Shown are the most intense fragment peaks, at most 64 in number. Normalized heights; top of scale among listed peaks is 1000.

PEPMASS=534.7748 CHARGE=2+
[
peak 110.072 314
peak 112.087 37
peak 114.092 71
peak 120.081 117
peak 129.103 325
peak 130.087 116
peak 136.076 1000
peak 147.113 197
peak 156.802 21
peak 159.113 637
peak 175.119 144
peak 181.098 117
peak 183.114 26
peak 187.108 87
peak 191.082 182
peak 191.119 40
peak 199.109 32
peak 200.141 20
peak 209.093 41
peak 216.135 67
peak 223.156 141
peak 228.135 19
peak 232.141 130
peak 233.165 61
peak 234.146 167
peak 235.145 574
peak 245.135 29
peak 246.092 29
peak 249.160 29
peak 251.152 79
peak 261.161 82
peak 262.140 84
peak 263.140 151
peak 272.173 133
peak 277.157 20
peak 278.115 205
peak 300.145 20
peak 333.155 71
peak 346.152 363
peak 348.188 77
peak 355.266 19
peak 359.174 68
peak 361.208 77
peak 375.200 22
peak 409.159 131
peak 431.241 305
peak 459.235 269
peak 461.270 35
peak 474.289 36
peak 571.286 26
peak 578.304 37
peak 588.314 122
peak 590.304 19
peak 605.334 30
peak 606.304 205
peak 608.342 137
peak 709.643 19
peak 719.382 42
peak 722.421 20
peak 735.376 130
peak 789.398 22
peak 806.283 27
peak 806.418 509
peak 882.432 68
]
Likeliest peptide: SVYNMIVDK (99%)
PTMs: none
Theoretical neutral mass: 1067.5321 Da
Error: +2.7 ppm
Share of listed intensity explained: 33%
From protein: T-complex protein 1 subunit zeta (NCU09709, Q7S2R7)
Protein's organism: Neurospora crassa
Order not shown by the fragments: S1-V2
Fragment assignments:
* 129.103 = y1-18
* 130.087 = y1-17
* 136.076 = immonium Y
* 147.113 = y1
* 159.113 = a2
* 187.108 = b2
* 262.140 = y2
* 359.174 = internal NMI
* 361.208 = y3
* 474.289 = y4
* 605.334 = y5
* 719.382 = y6
* 789.398 = b7-18
* 882.432 = y7

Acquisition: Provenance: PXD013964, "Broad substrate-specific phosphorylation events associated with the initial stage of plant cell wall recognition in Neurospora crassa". Taxon: Neurospora crassa. Conditions of this sample: strain: FGSC 2489; genotype: wild type; medium: Vogel's salts, pre-grown on 2% sucrose; treatment: D-xylose; dose: 2 mM; time: 2 minute. The peptides come from proteins digested with trypsin. The spectra were recorded on Q Exactive.